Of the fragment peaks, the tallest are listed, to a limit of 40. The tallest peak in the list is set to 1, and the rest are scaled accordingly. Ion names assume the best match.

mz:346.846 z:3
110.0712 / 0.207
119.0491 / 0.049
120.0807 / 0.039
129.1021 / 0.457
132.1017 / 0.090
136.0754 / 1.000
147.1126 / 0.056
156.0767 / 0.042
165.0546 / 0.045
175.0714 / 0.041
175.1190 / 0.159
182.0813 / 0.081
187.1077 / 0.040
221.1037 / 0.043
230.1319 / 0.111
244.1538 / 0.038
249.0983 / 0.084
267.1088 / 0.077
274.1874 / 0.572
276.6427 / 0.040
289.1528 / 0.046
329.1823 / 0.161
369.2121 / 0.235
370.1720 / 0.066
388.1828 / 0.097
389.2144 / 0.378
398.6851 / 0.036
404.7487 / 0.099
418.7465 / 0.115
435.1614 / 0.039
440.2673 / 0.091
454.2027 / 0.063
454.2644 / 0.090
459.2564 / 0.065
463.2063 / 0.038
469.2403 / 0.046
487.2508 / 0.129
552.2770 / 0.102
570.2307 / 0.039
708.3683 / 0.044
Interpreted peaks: 175.12 y(1) +R, 274.19 y(2) +V, 389.21 y(3) +D, 552.28 y(4) +Y, 276.64 y(4)++, 708.37 y(6) +GV, 388.18 b(4), 487.25 b(5) +V, 370.17 b(4)-H2O, 469.24 b(5)-H2O, 175.07 a(2), 459.26 a(5), 136.08 Imm-Y
Suggested sequence: DSKGVYDVR - 99%
Molecular formula: C44H71N13O16
Theoretical neutral mass: 1037.5142 Da
Bond coverage: 6 of 8
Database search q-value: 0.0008

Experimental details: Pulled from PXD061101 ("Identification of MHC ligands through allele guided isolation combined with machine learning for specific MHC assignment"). organism=Homo sapiens. The sample: strain: LP-1; material: cell line MHC class I immunopeptides; extract: 35% acetonitrile C18 elution. Measurement was carried out with no protease digestion. Mass spectrometer Q Exactive, fragmentation HCD.